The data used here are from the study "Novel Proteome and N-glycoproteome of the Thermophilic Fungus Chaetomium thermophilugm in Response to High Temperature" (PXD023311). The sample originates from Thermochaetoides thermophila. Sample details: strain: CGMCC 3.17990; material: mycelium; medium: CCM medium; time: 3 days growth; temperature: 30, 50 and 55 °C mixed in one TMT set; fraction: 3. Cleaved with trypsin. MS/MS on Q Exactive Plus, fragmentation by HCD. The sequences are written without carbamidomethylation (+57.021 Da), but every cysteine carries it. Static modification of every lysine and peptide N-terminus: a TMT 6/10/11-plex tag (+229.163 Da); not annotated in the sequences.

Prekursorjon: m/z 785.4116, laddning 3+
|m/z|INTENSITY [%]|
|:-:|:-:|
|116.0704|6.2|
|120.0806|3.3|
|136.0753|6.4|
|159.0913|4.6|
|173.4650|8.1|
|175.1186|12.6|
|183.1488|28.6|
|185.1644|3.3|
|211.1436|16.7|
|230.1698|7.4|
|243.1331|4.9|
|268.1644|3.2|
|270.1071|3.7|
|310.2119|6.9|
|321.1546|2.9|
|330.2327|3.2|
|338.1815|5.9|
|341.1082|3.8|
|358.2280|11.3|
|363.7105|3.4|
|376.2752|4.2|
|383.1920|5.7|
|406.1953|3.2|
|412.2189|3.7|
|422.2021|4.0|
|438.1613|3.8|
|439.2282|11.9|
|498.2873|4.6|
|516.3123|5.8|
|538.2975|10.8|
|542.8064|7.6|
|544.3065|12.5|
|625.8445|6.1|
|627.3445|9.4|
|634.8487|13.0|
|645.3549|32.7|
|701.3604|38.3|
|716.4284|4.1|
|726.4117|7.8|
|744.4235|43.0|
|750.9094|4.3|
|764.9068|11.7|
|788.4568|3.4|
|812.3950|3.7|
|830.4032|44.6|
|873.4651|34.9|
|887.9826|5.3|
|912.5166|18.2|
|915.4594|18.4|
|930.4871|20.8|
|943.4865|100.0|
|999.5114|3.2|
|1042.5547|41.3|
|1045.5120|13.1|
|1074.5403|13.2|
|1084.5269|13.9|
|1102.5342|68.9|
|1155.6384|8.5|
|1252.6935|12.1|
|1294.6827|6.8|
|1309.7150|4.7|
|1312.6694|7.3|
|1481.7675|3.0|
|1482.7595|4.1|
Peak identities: y1 175.1186, y2 338.1815, y3 439.2282, y4 538.2975, y5 701.3604, y6 830.4032, y7 943.4865, y8 1042.5547, y9 1155.6384, y10 1252.6935, y11 1309.7150, y13 1481.7675, b1 358.2280, b2 544.3065, b3 645.3549, b4 744.4235, b5 873.4651, b6 930.4871, b7 1045.5120, b8 1102.5342, b10 1312.6694, y2-17 321.1546, y3-17 422.2021, y6-18 812.3950, b3-18 627.3445, b4-18 726.4117, b8-18 1084.5269, a1 330.2327, a2 516.3123, a4 716.4284, a8 1074.5403, int PL-28 183.1488, int PL 211.1436, int LE 243.1331, int GPL 268.1644, int N(deam)GP 270.1071, int PLV 310.2119, int N(deam)GPL 383.1920, int LEY 406.1953, imm Y 136.0753, imm W 159.0913, whole tag 230.1698, y13 isotope 1482.7595
ID: QWTVEGN(deam)GPLVLEYVTYR, 0.99
Elemental formula: C106[13C]4H165N24[15N]O32 | Theoretical neutral mass: 2353.2157 Da | Precursor error: -1.2 ppm | Cleavages seen: 17 of 17 | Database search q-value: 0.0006 | Source protein: Pyruvate dehydrogenase E1 component subunit alpha, mitochondrial (CTHT_0069820, G0SHF3) | Protein positions: 290-307